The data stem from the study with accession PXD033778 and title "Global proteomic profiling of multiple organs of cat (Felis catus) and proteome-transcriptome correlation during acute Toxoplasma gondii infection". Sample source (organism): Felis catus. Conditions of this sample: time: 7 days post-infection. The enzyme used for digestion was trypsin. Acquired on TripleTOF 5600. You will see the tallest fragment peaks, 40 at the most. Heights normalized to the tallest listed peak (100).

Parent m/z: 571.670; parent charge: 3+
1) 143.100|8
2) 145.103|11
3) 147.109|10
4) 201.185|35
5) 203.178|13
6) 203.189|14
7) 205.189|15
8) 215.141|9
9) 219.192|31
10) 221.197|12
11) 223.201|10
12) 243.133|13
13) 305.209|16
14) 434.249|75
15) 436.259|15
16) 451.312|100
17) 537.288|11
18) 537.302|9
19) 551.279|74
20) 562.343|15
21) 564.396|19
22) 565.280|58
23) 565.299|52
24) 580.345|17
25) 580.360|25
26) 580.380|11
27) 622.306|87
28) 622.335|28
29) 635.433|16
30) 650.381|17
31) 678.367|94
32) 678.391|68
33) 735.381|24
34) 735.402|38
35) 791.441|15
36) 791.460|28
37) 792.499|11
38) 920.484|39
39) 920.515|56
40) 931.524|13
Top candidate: (itraq8)-MDAILTEAIK(itraq8) (almost certain)
Modifications: an iTRAQ 8-plex tag on the N-terminus and an iTRAQ 8-plex tag on K10
Intensity explained: 31%
Backbone bonds with an ion: 7 of 9
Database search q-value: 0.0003
Protein's organism: Felis catus
Measured neutral mass: 1711.988 Da
Residues whose order the peaks leave open: L5-E7
Ion assignments:
m/z 451.31: y1
m/z 622.31: b3
m/z 551.28: b2
m/z 735.40: b4
m/z 564.40: y2
m/z 635.43: y3
m/z 305.21: whole tag
m/z 436.26: b1
m/z 931.52: b6-H2O